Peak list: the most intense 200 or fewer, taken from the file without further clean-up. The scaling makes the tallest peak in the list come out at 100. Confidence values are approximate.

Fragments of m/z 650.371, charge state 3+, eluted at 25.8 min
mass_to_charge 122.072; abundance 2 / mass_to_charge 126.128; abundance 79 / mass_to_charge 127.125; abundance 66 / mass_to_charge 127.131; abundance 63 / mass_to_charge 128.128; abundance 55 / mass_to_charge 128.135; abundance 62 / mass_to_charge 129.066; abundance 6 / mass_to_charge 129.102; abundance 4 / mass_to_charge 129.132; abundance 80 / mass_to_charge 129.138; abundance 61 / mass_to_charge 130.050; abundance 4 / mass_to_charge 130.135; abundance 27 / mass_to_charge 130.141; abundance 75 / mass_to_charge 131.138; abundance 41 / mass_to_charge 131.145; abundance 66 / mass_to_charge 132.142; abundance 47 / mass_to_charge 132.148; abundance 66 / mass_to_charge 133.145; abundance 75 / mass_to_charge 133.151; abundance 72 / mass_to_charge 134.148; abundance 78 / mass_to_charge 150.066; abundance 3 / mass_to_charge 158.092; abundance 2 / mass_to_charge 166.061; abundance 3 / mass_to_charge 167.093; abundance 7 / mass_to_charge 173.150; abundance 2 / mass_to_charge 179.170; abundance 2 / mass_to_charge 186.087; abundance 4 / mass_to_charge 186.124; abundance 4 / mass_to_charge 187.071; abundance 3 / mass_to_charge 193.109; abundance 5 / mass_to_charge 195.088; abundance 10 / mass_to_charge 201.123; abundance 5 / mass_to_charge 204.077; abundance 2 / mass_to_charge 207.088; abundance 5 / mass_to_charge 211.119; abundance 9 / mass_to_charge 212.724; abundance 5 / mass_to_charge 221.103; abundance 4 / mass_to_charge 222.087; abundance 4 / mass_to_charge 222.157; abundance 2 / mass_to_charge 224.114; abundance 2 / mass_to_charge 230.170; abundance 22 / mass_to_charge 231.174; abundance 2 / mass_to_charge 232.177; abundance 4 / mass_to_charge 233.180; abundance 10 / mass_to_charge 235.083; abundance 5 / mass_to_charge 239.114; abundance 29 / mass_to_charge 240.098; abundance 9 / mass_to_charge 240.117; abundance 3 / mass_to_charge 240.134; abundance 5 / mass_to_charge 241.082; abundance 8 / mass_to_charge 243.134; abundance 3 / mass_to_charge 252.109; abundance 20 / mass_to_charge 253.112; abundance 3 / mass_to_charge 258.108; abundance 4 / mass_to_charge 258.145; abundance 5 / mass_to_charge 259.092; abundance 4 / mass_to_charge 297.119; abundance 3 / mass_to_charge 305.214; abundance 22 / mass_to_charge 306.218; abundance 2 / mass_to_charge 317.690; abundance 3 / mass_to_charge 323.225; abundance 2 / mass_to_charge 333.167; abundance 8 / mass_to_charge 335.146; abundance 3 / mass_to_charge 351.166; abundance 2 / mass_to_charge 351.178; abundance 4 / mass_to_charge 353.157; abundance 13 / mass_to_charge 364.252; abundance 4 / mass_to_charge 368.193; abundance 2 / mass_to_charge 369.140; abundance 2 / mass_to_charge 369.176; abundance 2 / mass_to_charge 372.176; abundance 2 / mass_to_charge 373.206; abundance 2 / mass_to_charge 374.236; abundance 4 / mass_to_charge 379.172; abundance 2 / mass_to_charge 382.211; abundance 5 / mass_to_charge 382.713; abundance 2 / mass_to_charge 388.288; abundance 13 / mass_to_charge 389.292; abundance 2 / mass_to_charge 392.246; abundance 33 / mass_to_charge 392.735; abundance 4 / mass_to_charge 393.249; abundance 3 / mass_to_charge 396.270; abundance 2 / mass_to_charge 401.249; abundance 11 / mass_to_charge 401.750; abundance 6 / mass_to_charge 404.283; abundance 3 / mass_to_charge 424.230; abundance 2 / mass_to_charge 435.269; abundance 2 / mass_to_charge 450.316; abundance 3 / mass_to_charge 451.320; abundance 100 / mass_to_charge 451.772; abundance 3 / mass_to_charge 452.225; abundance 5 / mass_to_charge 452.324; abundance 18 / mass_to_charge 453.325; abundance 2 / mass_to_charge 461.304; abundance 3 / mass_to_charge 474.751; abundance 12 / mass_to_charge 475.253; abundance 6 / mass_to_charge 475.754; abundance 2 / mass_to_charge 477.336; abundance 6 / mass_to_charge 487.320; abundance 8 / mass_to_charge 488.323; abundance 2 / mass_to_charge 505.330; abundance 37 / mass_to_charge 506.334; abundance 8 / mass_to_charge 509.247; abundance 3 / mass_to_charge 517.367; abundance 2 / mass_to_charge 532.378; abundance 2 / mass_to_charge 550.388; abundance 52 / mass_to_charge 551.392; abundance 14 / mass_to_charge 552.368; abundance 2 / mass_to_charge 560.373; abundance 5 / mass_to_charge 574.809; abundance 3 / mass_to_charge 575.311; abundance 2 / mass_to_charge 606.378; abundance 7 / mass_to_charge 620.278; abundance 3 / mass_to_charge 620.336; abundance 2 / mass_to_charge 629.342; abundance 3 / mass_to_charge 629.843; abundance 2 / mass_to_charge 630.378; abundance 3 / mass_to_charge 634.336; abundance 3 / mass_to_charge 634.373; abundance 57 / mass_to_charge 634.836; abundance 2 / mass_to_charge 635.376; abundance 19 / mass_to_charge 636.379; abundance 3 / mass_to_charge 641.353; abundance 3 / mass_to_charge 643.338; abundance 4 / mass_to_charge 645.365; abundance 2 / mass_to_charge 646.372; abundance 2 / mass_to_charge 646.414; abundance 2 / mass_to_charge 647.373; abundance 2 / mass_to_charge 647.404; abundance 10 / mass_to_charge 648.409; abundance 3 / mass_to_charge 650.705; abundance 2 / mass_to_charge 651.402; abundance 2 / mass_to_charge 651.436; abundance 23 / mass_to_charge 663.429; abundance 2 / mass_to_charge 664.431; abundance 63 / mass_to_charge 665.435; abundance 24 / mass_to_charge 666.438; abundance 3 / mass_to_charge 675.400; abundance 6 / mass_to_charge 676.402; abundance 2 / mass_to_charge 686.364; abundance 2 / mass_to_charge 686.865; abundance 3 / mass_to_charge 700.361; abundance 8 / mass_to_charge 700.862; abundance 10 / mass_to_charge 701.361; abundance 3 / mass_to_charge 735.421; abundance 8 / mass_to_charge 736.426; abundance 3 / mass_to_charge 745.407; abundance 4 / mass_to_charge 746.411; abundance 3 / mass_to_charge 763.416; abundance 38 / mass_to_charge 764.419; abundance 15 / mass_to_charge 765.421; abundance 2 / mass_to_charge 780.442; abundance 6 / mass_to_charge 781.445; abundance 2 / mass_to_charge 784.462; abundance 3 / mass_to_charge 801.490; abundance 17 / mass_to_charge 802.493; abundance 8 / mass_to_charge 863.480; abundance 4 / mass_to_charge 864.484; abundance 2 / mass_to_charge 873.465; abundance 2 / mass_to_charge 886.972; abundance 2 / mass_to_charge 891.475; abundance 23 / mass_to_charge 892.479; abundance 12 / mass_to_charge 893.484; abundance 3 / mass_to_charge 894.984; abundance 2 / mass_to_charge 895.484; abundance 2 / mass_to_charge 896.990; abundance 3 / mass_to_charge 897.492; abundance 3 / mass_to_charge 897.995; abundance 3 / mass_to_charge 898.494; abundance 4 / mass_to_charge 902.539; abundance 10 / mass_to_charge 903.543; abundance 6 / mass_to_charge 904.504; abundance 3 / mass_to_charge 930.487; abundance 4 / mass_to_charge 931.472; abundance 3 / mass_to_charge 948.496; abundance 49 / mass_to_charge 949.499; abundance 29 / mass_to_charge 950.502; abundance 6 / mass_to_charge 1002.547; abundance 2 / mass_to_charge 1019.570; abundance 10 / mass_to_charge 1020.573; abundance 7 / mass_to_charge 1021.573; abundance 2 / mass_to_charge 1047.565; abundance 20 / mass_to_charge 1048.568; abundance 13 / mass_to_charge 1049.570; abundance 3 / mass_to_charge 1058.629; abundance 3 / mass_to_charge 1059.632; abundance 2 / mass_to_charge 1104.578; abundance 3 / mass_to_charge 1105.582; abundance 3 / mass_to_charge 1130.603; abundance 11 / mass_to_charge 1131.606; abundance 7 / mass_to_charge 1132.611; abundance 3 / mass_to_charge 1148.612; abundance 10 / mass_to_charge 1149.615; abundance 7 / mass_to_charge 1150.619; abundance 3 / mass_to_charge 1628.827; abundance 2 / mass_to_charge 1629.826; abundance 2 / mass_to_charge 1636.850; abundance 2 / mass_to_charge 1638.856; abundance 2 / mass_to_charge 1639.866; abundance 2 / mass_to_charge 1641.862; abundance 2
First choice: (+304.21)-SLEEQGVTHNVK(+304.21), 99%
Elemental formula: C72[13C]14H143N19[15N]4O27; Monoisotopic mass: 1948.0875 Da; Share of listed intensity explained: 86%; Bonds covered: 11 of 11; Observed mass: 1948.091 Da; Residues whose order the peaks leave open: none
Annotated peaks: y(1) 451.320, y(2) 550.388, y(3) 664.431, y(4) 801.490, y(4)++ 401.249, y(5) 902.539, y(5)++ 451.772, y(7) 1058.629, b(1) 392.246, b(2) 505.330, b(3) 634.373, b(4) 763.416, b(5) 891.475, b(6) 948.496, b(7) 1047.565, b(8) 1148.612, b(9)++ 643.338, b(10)++ 700.361, y(2)-H2O 532.378, y(3)-NH3 647.404, y(4)-NH3 784.462, y(4)-NH3++ 392.735, b(2)-H2O 487.320, b(4)-H2O 745.407, b(5)-H2O 873.465, b(6)-H2O 930.487, b(6)-NH3 931.472, b(8)-H2O 1130.603, b(9)-H2O++ 634.336, a(1) 364.252, a(2) 477.336, a(3) 606.378, a(4) 735.421, a(5) 863.480, a(7) 1019.570, int QG-CO 158.092, int QG 186.087, int VT 201.123, int TH-CO 211.119, int TH-H2O 221.103, int HN-CO 224.114, int TH 239.114, int EQ-H2O 240.098, int GVT-H2O 240.134, int EE-H2O 241.082, int LE 243.134, int HN 252.109, int EQ 258.108, int GVT 258.145, int EE 259.092, int THN-H2O 335.146, int HNV 351.178, int THN 353.157, int LEE 372.176, int VTHN 452.225, cleaved tag 305.214, tag reporter 126.128, tag reporter 127.125, tag reporter 127.131, tag reporter 128.128, tag reporter 128.135, tag reporter 129.132, tag reporter 129.138, tag reporter 130.135, tag reporter 130.141, tag reporter 131.138, tag reporter 131.145, tag reporter 132.142, tag reporter 132.148, tag reporter 133.145, tag reporter 133.151, tag reporter 134.148, int TH isotope 240.117, int HN isotope 253.112, cleaved tag isotope 306.218, b(1) isotope 393.249, y(4)++ isotope 401.750, y(1) isotope 452.324, y(1) 2nd isotope 453.325, b(2)-H2O isotope 488.323, b(2) isotope 506.334, y(2) isotope 551.392, b(9)-H2O++ isotope 634.836, b(3) isotope 635.376, b(3) 2nd isotope 636.379, y(3)-NH3 isotope 648.409, y(3) isotope 665.435, y(3) 2nd isotope 666.438, b(10)++ isotope 700.862, b(10)++ 2nd isotope 701.361, a(4) isotope 736.426, b(4)-H2O isotope 746.411, b(4) isotope 764.419, b(4) 2nd isotope 765.421, y(4) isotope 802.493, a(5) isotope 864.484, b(5) isotope 892.479, b(5) 2nd isotope 893.484, y(5) isotope 903.543, b(6) isotope 949.499, b(6) 2nd isotope 950.502, a(7) isotope 1020.573, a(7) 2nd isotope 1021.573, b(7) isotope 1048.568, b(7) 2nd isotope 1049.570, y(7) isotope 1059.632, b(8)-H2O isotope 1131.606, b(8)-H2O 2nd isotope 1132.611, b(8) isotope 1149.615, b(8) 2nd isotope 1150.619

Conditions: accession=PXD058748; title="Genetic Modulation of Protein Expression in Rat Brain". The sample analysed here came from Rattus norvegicus. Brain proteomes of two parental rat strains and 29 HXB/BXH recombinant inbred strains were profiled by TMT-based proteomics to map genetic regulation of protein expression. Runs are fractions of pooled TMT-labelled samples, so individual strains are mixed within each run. Conditions of this sample: material: whole brain. Digestion protease: trypsin. Peptides were fragmented with HCD and the spectra were recorded on Orbitrap Fusion.